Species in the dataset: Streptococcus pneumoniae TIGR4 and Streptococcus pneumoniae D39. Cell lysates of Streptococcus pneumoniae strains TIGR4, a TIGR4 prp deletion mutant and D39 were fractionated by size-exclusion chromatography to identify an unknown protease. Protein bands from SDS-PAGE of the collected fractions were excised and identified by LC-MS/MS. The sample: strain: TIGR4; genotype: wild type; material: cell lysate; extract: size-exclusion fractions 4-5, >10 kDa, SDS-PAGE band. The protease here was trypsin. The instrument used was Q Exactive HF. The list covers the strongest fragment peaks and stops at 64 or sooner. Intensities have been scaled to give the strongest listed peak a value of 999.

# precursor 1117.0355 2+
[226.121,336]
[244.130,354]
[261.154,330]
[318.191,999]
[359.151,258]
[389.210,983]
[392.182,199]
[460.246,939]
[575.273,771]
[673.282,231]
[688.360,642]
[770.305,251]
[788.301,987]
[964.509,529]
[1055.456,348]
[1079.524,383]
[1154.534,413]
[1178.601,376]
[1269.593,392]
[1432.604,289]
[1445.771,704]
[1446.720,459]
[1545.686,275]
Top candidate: KDDEGQDGPIVDYILDAAGNK, probability 99%
Mods: none
Elemental formula: C95H149N25O37
Calculated monoisotopic mass: 2232.0546 Da
Explained intensity: 82%
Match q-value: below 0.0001
Protein: 6-phosphogluconate dehydrogenase, decarboxylating (gnd, A0A0H2ZLA5)
Location: 243-263
Species: Streptococcus pneumoniae
Observed mass: 2232.056 Da
Marked peaks: 226.121 is b2-18, 244.130 is b2, 261.154 is y2, 359.151 is b3, 389.210 is y4, 460.246 is y5, 575.273 is y6, 673.282 is b6, 688.360 is y7, 770.305 is b7-18, 788.301 is b7, 964.509 is y9, 1055.456 is b10, 1079.524 is y10, 1154.534 is b11, 1178.601 is y11, 1432.604 is b13, 1445.771 is y14, 1545.686 is b14